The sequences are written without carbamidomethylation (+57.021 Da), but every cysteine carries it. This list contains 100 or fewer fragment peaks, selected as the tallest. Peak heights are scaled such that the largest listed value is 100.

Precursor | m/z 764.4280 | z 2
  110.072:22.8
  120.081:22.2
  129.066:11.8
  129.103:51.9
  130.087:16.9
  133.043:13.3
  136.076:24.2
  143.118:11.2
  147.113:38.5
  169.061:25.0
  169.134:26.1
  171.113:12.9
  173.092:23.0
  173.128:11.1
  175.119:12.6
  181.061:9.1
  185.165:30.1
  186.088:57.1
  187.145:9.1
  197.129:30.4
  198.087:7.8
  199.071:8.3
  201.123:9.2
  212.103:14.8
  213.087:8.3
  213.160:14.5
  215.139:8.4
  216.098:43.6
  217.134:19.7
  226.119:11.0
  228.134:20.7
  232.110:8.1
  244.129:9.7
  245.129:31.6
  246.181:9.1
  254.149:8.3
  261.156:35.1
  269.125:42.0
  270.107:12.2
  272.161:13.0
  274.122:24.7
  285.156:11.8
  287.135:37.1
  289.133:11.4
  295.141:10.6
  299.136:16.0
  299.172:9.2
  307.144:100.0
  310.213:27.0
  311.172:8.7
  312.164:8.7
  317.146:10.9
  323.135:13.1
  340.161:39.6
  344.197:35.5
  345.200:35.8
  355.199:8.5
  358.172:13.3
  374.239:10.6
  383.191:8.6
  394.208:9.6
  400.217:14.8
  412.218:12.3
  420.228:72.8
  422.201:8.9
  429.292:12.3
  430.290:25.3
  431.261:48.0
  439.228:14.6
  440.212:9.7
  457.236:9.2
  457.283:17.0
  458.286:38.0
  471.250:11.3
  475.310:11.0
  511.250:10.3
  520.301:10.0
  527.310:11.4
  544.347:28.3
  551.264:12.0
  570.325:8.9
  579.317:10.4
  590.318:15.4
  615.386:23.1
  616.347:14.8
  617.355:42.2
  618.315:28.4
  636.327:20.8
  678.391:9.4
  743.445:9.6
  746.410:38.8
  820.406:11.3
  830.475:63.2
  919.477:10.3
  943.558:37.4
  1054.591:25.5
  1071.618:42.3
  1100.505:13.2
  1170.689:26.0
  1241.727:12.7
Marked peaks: 129.103 -> y1-H2O, 130.087 -> y1-NH3, 147.113 -> y1, 169.061 -> b2-NH3, 186.088 -> b2, 244.129 -> y2-NH3, 254.149 -> TAV-H2O internal, 261.156 -> y2, 269.125 -> b3-H2O, 270.107 -> b3-NH3, 272.161 -> TAV internal, 285.156 -> GLN internal, 287.135 -> b3, 299.172 -> AVQ internal, 340.161 -> b4-H2O, 358.172 -> b4, 374.239 -> y3, 400.217 -> QTAV internal, 431.261 -> y4, 439.228 -> b5-H2O, 440.212 -> b5-NH3, 457.236 -> b5, 544.347 -> y5, 615.386 -> y6, 743.445 -> y7, 830.475 -> y8, 943.558 -> y9, 1054.591 -> y10-NH3, 1071.618 -> y10, 1170.689 -> y11, 1241.727 -> y12
Leading candidate: GQTAVQISQALGLNK
Match confidence: confident
Modified residues: none | Chemical formula: C65H114N20O22 | Error: -0.1 ppm | Explained intensity: 38% | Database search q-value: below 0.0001 | From protein: Leukocyte elastase inhibitor (Serpinb9, O08797) | Protein positions: 48-62 | Organism: Mus musculus | Observed mass: 1526.841 Da | Order taken from the database: G1-Q2

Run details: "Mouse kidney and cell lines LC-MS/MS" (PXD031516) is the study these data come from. Sample organism: Mus musculus. Experimental condition: genotype: wild type. Protein digestion was performed with trypsin. For these spectra the fragmentation method was HCD.